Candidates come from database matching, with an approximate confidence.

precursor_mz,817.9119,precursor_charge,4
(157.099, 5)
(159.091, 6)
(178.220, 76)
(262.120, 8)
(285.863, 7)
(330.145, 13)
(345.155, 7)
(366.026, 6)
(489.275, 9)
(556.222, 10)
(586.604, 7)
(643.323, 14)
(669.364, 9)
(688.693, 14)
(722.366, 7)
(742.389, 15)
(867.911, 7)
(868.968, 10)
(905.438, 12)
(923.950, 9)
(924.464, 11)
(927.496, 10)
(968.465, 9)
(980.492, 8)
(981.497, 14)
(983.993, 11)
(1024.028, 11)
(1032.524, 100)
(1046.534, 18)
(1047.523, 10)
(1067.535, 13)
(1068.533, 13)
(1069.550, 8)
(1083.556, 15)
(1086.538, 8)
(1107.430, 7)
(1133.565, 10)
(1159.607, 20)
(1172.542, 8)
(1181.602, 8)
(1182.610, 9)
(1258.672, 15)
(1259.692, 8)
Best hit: (pyro)-QAFAK(gg)VFNTTPDDLDLHVIYDVSHNIAK - high
Modifications: cyclisation to pyroglutamate on the N-terminus and a diglycine remnant of ubiquitin on K5
Intensity explained: 52%
Backbone bonds with an ion: 12 of 27
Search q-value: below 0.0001
Species: Homo sapiens
What each peak is:
ion	m/z
internal FN	262.120
b3	330.145
internal PDDLD	556.222
b5	643.323
y6	669.364
y18³⁺	688.693
y19³⁺	722.366
b6	742.389
y15²⁺	868.968
y25³⁺	980.492
y17²⁺	983.993
y18-NH3²⁺	1024.028
y18²⁺	1032.524
y9	1046.534
b9-H2O	1086.538
y20²⁺	1133.565
y10	1159.607
y21-H2O²⁺	1181.602
y11	1258.672

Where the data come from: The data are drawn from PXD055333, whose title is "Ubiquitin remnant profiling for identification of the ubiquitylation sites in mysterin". Species of origin: Homo sapiens. Sample details: strain: HEK293T; material: cells; genotype: mysterin RING finger mutant (H4014N) overexpression; extract: K-ε-GG ubiquitin remnant peptide enrichment. Peptides were produced with trypsin as the protease. For these measurements the instrument was Orbitrap Fusion Lumos and fragmentation was done by HCD.